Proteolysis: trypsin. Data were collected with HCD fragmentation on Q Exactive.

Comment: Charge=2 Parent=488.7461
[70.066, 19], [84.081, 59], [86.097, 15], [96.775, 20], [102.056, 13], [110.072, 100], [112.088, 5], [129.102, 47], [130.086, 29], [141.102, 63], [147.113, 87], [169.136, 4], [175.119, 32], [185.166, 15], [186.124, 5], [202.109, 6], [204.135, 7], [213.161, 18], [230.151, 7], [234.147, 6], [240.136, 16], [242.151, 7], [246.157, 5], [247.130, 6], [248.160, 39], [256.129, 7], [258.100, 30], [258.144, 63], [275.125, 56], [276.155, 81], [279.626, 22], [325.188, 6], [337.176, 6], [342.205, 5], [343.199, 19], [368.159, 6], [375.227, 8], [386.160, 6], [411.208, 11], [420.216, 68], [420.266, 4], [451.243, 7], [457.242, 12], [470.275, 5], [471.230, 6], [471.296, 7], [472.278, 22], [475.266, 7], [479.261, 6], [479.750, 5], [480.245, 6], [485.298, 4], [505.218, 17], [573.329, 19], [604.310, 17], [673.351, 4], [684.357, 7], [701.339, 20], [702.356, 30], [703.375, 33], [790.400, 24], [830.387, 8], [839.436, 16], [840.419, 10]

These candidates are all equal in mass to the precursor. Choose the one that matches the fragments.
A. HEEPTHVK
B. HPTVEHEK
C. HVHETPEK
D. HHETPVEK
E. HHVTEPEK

Best fit: D
The b and y ions that match come to 4 for A, 6 for B, 6 for C, 12 for D and 8 for E.

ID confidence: high, 99%
Fragment annotation:
70.066  imm P
84.081  imm K-NH3
102.056  imm E
110.072  imm H
129.102  y1-H2O
130.086  y1-NH3
147.113  y1
247.130  a2
258.144  y2-H2O
275.125  b2
276.155  y2
368.159  int(HET)
375.227  y3
386.160  b3-H2O
411.208  y7-H2O^2
420.216  y7^2
472.278  y4
479.750  precursor-H2O^2
505.218  b4
573.329  y5
684.357  y6-H2O
701.339  b6
702.356  y6
830.387  b7
839.436  y7